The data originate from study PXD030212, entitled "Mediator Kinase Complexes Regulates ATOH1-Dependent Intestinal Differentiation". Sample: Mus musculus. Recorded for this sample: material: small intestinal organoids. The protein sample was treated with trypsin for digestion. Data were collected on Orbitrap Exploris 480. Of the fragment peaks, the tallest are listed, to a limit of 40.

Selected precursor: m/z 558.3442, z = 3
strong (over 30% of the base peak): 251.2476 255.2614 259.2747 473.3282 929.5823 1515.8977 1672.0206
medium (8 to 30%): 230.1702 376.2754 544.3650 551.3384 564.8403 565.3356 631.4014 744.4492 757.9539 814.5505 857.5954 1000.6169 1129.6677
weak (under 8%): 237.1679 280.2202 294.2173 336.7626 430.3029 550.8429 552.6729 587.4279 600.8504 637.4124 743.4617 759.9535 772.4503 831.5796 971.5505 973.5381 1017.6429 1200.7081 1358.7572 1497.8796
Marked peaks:
cleaved tag: 230.1702
y2(2+): 237.1679
b1(2+): 294.2173
y1: 376.2754
y2: 473.3282
y3: 544.3650
prec-NH3(3+): 552.6729
b6(2+): 565.3356
b1: 587.4279
b7(2+): 600.8504
y5: 744.4492
b3: 814.5505
b4: 929.5823
b5: 1000.6169
b6: 1129.6677
b7: 1200.7081
Call: [+229.1629]-K[+229.1629]LNDAQ[+0.9840]APK[+229.1629]
Reliability: confident
Modified residues: a TMT 6/10/11-plex tag on the N-terminus, a TMT 6/10/11-plex tag on K1, deamidation on Q6 and a TMT 6/10/11-plex tag on K9; Formula: C66[13C]12H132N15[15N]3O21; Error: -1.2 ppm; Protein's organism: Staphylococcus aureus